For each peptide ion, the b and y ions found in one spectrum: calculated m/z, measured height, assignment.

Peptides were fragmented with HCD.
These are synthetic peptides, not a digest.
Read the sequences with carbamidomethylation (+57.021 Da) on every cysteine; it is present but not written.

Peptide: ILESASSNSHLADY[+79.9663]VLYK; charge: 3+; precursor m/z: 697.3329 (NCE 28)
147.113: 130 y1
227.175: 440 b2
310.176: 170 y2
356.218: 30 b3
423.260: 40 y3
601.286: 20 y9^2
688.351: 40 b7
701.824: 70 y11^2
745.340: 150 y12^2
765.358: 80 y5
788.856: 390 y13^2
824.374: 230 y14^2
867.890: 769 y15^2
880.385: 30 y6
932.412: 999 y16^2
951.422: 170 y7
988.954: 440 y17^2
1064.506: 100 y8
1201.565: 30 y9
1288.597: 30 y10

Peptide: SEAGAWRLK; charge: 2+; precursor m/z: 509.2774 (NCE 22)
147.113: 90 y1
217.082: 589 b2
260.197: 30 y2
288.119: 180 b3
345.140: 50 b4
365.722: 80 y6^2
379.683: 20 b7^2
401.240: 999 y7^2
416.178: 70 b5
416.298: 60 y3
436.225: 10 b8^2
465.761: 110 y8^2
602.257: 10 b6
602.377: 220 y4
673.414: 100 y5
730.436: 360 y6
758.358: 50 b7
801.473: 529 y7
871.442: 90 b8

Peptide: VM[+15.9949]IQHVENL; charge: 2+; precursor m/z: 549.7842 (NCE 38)
132.102: 310 y1
246.145: 270 y2
247.111: 999 b2
313.160: 230 b5^2
360.195: 180 b3
362.694: 50 b6^2
427.215: 50 b7^2
474.256: 20 y4
488.254: 190 b4
611.315: 350 y5
625.313: 809 b5
724.381: 240 b6
739.373: 70 y6
852.457: 90 y7
853.424: 210 b7
967.467: 40 b8
999.493: 50 y8

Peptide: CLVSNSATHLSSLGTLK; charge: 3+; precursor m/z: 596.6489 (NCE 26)
147.113: 20 y1
274.122: 250 b2
373.190: 90 b3
478.282: 20 y9^2
485.724: 20 b9^2
528.806: 20 y10^2
564.325: 20 y11^2
607.841: 40 y12^2
664.862: 80 y13^2
705.414: 60 y7
708.378: 629 y14^2
757.912: 999 y15^2
814.454: 70 y16^2
818.498: 40 y8
955.557: 30 y9
1056.605: 30 y10